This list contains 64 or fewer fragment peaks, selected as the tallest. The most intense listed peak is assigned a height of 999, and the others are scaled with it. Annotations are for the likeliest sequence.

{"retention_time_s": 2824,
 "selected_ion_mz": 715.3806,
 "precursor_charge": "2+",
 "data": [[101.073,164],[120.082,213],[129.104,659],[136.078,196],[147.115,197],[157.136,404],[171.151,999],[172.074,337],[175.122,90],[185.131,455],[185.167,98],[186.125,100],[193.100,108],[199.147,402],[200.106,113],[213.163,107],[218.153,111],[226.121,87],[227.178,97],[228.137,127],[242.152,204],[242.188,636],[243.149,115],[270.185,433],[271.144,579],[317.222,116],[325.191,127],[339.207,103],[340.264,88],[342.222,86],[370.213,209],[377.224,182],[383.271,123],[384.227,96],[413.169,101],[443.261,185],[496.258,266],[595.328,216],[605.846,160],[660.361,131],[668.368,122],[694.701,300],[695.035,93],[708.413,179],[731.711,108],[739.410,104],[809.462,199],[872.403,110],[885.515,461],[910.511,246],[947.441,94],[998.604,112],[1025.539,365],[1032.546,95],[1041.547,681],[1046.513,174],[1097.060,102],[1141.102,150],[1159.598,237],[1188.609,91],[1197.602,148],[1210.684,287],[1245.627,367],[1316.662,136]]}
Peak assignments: 175.122 y1, 496.258 y4, 595.328 y5, 708.413 y6, 809.462 y7, 910.511 y8, 1025.539 y9, 1188.609 y10, 1245.627 y11, 1316.662 y12, 185.131 b2, 242.152 b3, 157.136 a2, 136.078 immonium Y
Proposed peptide: IAGYDTTLVSAYR - 99%
PTMs: none | Elemental formula: C64H100N16O21 | Error: +15.2 ppm | Matched intensity: 24% | Bonds covered: 10 of 12 | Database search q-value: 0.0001

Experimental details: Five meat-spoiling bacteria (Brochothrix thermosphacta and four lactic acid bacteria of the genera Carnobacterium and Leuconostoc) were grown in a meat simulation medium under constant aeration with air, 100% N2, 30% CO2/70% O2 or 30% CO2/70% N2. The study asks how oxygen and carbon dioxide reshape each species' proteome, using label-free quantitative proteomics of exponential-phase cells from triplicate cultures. Experimental condition: material: bacterial cells; medium: meat simulation medium; time: exponential growth phase. The proteins were cleaved with trypsin. Fragment spectra were generated by HCD and measured on Q Exactive HF-X.